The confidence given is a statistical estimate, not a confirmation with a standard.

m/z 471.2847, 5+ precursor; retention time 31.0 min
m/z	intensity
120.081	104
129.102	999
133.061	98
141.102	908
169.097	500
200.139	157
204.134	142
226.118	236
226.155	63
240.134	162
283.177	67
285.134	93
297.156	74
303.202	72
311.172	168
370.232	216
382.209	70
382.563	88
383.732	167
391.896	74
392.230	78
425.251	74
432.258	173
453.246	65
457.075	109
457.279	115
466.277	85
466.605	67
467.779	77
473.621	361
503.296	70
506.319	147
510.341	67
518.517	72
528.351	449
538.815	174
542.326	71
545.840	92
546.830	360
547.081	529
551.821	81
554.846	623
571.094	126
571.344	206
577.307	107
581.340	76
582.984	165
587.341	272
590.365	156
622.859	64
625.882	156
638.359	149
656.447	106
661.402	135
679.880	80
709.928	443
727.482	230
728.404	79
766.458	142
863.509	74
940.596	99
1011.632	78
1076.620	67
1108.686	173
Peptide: APPQAKAAAKPAAAPAGGVAKPKVGK, almost certain, 98%
PTMs: none | Bond coverage: 14 of 25 | Organism: Trichoplusia ni | Cleavage: one end was not made by the enzyme
Assigned peaks:
- 129.10: y1-H2O+
- 141.10: a2+
- 554.85: y12++
- 169.10: b2+
- 528.35: y5+
- 709.93: y16++
- 473.62: y16+++
- 587.34: b13++
- 226.12: int PQ
- 727.48: y7+
- 370.23: y12+++
- 1108.69: y12+
- 311.17: int PAAA
- 240.13: int PAA
- 200.14: int AK
- 590.37: y13++
- 625.88: y14++
- 506.32: y11++
- 204.13: y2+
- 661.40: y15++
- 457.28: y25^5 isotope
- 457.08: y25^5
- 656.45: y6+
- 940.60: y10+
- 551.82: b12++
- 1011.63: y11+
- 392.23: b13+++ isotope
- 467.78: b10++
- 425.25: int PQAK
- 391.90: b13+++
- 297.16: int PQA
- 303.20: y3+
- 382.21: int PAGGV
- 453.25: int PAGGVA
- 622.86: b14++
- 226.16: int KP

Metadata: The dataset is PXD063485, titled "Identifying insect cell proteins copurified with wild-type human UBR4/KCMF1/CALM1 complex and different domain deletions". Sample species: Trichoplusia ni. Recorded for this sample: strain: High Five cells; material: purified recombinant human UBR4/KCMF1/CALM1 complex with copurified insect proteins; extract: HisTrap affinity and size-exclusion purification. Digestion enzyme: Asp-N. MS instrument: Orbitrap Exploris 480 | fragmentation: HCD.